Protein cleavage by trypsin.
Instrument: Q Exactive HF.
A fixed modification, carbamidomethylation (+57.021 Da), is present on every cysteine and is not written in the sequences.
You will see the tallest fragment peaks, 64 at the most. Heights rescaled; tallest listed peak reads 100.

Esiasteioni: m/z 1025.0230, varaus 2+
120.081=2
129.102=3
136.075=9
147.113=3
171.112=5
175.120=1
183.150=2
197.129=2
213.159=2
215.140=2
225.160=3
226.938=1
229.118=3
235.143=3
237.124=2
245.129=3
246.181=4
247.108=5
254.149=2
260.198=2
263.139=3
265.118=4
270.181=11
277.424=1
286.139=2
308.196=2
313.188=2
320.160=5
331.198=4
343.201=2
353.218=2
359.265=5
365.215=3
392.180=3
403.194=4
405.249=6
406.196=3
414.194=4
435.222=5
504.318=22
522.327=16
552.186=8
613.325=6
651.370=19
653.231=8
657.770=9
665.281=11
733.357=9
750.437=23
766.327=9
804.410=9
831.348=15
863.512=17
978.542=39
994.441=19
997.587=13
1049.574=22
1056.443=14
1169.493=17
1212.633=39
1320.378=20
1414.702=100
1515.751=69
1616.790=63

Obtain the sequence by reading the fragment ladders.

Given a precursor m/z of 1025.0230 and a charge of 2+, the neutral mass equals 2048.031 Da.

We read the y series from the C-terminus, starting from water plus a proton (19.018):
y1 147.113: +128.095 = K
y2 246.181: +99.068 = V
y3 359.265: +113.084 = L/I
y4 522.327: +163.062 = Y
y5 651.370: +129.043 = E
y6 750.437: +99.067 = V
y7 863.512: +113.075 = L/I
y8 978.542: +115.030 = D
y9 1049.574: +71.032 = A
y10 1212.633: +163.059 = Y
y12 1414.702: +202.069 = a gap that fits A + M, or D + S (order open)
y13 1515.751: +101.049 = T
y14 1616.790: +101.039 = T
Gap between the last y ion and the whole peptide (MH+): 432.25 = an unassigned stretch

b ions, from the N-terminus, starting at a proton (1.007):
b2 171.112: +170.105 = a gap that fits A + V, or G + L/I (order open)
b3 270.181: +99.069 = V

b 270.181 plus y 1616.790 differs from the neutral mass plus two protons by 163.07 = Y

These singly charged ions give only part of the sequence: <170.105>VYTT<202.069>YADLVEYLVK. Read L as L or I.

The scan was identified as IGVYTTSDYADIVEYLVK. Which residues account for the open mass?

170.105: IG, 170.106 by calculation
202.069: SD, 202.059 by calculation
Peptide mass: 2048.035 Da (calculated).

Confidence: 99%
Peak labels: 1414.702 [y12] | 1515.751 [y13] | 1616.790 [y14] | 978.542 [y8] | 1212.633 [y10] | 750.437 [y6] | 504.318 [y4-H2O] | 1049.574 [y9] | 651.370 [y5] | 863.512 [y7] | 522.327 [y4] | 270.181 [b3] | 136.075 [imm(Y)] | 359.265 [y3] | 247.108 [int. YT-H2O] | 171.112 [b2] | 320.160 [int. GVY] | 265.118 [int. YT] | 246.181 [y2] | 392.180 [int. VEY] | 235.143 [int. VY-CO] | 147.113 [y1] | 406.196 [int. EYL] | 129.102 [y1-H2O] | 263.139 [int. VY] | 229.118 [int. DI] | 237.124 [int. YT-CO] | 213.159 [int. IV]